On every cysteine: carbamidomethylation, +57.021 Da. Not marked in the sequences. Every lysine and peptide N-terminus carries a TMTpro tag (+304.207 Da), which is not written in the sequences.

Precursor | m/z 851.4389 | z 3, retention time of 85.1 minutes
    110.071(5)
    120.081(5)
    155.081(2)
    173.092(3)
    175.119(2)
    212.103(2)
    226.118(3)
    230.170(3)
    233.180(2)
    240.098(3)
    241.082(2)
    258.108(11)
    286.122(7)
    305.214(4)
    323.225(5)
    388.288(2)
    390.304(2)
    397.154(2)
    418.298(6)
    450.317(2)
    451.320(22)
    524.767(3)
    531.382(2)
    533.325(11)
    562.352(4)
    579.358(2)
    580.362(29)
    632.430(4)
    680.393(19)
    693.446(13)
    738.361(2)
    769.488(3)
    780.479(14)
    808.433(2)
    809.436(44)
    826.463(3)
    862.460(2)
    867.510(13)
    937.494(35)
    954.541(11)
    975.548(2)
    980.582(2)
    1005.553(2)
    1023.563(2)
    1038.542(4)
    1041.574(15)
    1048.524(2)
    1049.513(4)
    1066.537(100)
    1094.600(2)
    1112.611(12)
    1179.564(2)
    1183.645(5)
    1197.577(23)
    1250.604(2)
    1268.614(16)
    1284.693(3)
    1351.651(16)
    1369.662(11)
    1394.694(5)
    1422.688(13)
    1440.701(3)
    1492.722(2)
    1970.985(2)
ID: LDFEQEMATAASSSSLEK
Probability correct: 99%
Theoretical neutral mass: 2551.2973 Da | Mass error: -0.9 ppm | Bonds covered: 17 of 17 | Observed mass: 2551.295 Da | Cleavage: one end was not made by the enzyme | Residues the ladder does not order: none
Peak labels: 120.081: immonium F; 155.081: internal AT-H2O; 173.092: internal AT; 240.098: internal EQ-H2O; 258.108: internal EQ; 305.214: whole tag; 390.304: a1; 418.298: b1; 451.320: y1; 533.325: b2; 562.352: y2-H2O; 580.362: y2; 680.393: b3; 693.446: y3; 780.479: y4; 809.436: b4; 867.510: y5; 937.494: b5; 954.541: y6; 1023.563: y7-H2O; 1038.542: a6; 1041.574: y7; 1048.524: b6-H2O; 1049.513: b6-NH3; 1066.537: b6; 1094.600: y8-H2O; 1112.611: y8; 1179.564: b7-H2O; 1183.645: y9; 1197.577: b7; 1250.604: b8-H2O; 1268.614: b8; 1284.693: y10; 1351.651: b9-H2O; 1369.662: b9; 1422.688: b10-H2O; 1440.701: b10

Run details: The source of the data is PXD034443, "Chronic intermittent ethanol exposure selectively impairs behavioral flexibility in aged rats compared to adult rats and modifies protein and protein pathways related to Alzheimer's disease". The sample comes from Rattus norvegicus. Recorded for this sample: material: hippocampus; time: aged (70 weeks old at start); tmt mix: ethanol gavage and water gavage rats; fraction: 21. Cleavage enzyme: trypsin. The instrument in this experiment was Q Exactive HF.